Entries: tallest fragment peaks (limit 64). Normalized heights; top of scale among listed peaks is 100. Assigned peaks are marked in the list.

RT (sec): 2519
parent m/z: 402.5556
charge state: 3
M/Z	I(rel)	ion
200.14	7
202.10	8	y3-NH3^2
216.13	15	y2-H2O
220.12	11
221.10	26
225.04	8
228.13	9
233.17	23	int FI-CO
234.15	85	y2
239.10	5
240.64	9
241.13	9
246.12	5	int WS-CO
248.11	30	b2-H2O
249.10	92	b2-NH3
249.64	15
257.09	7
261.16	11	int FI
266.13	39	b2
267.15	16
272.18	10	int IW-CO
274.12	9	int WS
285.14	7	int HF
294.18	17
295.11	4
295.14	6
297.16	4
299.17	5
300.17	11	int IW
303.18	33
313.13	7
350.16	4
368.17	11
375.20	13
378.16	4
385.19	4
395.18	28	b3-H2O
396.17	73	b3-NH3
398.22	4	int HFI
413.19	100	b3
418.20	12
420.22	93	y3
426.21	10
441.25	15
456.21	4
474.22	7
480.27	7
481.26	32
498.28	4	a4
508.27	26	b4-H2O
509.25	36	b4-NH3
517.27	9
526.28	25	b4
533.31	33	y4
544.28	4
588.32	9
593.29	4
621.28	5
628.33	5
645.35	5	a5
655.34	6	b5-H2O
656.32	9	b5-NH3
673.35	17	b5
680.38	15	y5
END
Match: QHFIFIWSK (secure)
Mass error: +4.7 ppm | Explained intensity: 70% | Cleavages seen: 6 of 8 | Source protein: Possible lysine-specific histone demethylase 1-like (LOC113514762, A0ABM3MBA7) | Stretches of unproven order: Q1-H2, S8-K9

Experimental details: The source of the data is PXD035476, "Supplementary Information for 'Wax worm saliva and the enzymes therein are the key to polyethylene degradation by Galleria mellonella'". The sample was prepared from Galleria mellonella. Experimental condition: material: saliva; time: larva; medium: beeswax. Protein digestion was performed with trypsin. The measurements were made on Q Exactive HF.